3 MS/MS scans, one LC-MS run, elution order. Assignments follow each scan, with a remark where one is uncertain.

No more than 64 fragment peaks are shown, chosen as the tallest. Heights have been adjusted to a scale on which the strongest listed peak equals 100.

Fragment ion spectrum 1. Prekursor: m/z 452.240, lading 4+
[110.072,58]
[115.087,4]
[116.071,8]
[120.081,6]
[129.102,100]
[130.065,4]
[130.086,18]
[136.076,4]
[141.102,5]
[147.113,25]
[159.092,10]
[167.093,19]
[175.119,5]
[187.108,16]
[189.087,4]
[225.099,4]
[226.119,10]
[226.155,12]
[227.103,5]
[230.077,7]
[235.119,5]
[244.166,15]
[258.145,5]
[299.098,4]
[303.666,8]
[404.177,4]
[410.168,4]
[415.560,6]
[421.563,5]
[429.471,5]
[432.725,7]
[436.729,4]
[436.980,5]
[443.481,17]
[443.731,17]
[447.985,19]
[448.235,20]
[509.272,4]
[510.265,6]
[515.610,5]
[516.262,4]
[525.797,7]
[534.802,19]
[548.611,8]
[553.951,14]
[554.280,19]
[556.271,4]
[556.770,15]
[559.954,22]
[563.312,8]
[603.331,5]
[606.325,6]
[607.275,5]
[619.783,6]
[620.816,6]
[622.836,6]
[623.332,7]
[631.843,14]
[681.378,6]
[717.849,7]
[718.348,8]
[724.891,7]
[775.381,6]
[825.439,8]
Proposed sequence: KDNSVH[+57.0215]WERPQKPK
How sure: toss-up, 50%
Other candidates: KDNSVHWERPQK[+57.0215]PK [long shot, 15%]; KDNSVHWE[+57.0215]RPQKPK [long shot, 5%]; something unlisted [long shot, 30%]
The peaks do not settle the modification site.
Measured neutral mass: 1804.931 Da
Assignments under the best match: 110.072 immonium H, 129.102 y1-H2O, 130.086 y1-NH3, 147.113 y1, 159.092 immonium W, 226.119 b2-H2O, 226.155 y2-H2O, 227.103 b2-NH3, 244.166 y2, 421.563 y9+++, 447.985 precursor-NH3++++, 448.235 precursor-NH3++++ isotope, 525.797 y8-H2O++, 534.802 y8++, 553.951 b13+++, 554.280 b13+++ isotope, 559.954 y13+++, 622.836 y9-H2O++, 623.332 y9-NH3++, 631.843 y9++, 681.378 y10++, 717.849 b11++, 718.348 b11++ isotope, 724.891 y11++

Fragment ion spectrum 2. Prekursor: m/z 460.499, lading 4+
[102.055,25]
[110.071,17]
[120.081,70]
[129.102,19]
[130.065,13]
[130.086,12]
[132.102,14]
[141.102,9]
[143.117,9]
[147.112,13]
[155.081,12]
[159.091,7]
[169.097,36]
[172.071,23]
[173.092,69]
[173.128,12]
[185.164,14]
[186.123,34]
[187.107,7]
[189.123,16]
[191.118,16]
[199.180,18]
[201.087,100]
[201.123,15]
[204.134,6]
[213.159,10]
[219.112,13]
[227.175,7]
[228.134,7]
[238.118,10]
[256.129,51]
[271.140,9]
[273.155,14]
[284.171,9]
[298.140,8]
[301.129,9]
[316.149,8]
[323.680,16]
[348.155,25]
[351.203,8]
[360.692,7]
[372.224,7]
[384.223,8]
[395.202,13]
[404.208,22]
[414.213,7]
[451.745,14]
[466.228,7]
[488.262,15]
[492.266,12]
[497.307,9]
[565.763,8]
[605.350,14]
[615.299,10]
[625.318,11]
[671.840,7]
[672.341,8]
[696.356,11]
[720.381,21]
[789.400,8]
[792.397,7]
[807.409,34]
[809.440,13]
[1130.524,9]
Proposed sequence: LLGNVLVC[+119.0041]VLAHHFGK
How sure: very likely, 85%
Other candidates: something unlisted [long shot, 15%]
Modified residues: cysteinylation on C8; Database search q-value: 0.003; Measured neutral mass: 1837.967 Da; Residues whose order the peaks leave open: G3-V5, C8-V9
Assignments: 110.071 immonium H, 120.081 immonium F, 129.102 y1-H2O, 130.086 y1-NH3, 147.112 y1, 186.123 y2-H2O, 187.107 y2-NH3, 199.180 a2, 204.134 y2, 227.175 b2, 271.140 int. GNV, 351.203 y3, 384.223 int. LGNV, 488.262 y4, 497.307 b5, 565.763 y9++, 615.299 y10++, 625.318 y5, 671.840 y11++, 672.341 y11++ isotope, 696.356 y6, 809.440 y7, 1130.524 y9

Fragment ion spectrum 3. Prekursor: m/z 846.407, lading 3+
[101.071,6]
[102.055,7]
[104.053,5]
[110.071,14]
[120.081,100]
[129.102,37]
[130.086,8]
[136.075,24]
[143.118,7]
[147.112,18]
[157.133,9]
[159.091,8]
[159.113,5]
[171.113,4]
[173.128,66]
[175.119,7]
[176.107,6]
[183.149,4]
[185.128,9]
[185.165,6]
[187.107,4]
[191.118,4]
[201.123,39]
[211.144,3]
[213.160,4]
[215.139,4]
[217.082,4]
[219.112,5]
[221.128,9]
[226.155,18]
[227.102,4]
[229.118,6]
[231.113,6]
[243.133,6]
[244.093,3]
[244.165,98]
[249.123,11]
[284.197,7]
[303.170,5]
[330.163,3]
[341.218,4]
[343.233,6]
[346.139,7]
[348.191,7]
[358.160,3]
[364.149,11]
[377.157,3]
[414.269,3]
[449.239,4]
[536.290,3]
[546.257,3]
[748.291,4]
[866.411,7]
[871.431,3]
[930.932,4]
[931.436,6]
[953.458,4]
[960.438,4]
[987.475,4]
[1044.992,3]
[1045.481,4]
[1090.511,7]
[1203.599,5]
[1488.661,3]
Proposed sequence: SLFTDLEAENDVLHC[+119.0041]VAFAVPK
How sure: very likely, 85%
Other candidates: something unlisted [long shot, 15%]
Modified residues: cysteinylation on C15; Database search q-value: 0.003; Measured neutral mass: 2536.199 Da; Residues whose order the peaks leave open: S1-L2, A8-V12, C15-F18
Assignments: 102.055 immonium E, 110.071 immonium H, 120.081 immonium F, 129.102 y1-H2O, 130.086 y1-NH3, 143.118 int. VA-CO, 147.112 y1, 171.113 int. VA, 173.128 a2, 185.165 int. VL-CO, 191.118 int. AF-CO, 201.123 b2, 213.160 int. VL, 215.139 int. LE-CO, 217.082 int. TD, 219.112 int. AF, 221.128 int. FT-CO, 226.155 y2-H2O, 229.118 int. DL, 231.113 int. FT-H2O, 243.133 int. LE, 244.093 int. EN, 244.165 y2, 249.123 int. FT, 330.163 int. TDL, 343.233 y3, 346.139 int. FTD-H2O, 348.191 b3, 358.160 int. DLE, 364.149 int. FTD, 414.269 y4, 449.239 b4, 546.257 b5-H2O, 866.411 y15++, 930.932 y16++, 931.436 y16++ isotope, 953.458 y8, 987.475 y17++, 1044.992 y18++, 1090.511 y9, 1203.599 y10

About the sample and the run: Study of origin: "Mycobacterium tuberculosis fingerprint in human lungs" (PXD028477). Species listed for the study: Homo sapiens and Mycobacterium tuberculosis H37Rv. Experimental condition: material: exhaled breath condensate; extract: total protein, trypsin digest. Digestion of the proteins employed trypsin. Mass spectrometer used: Q Exactive HF-X.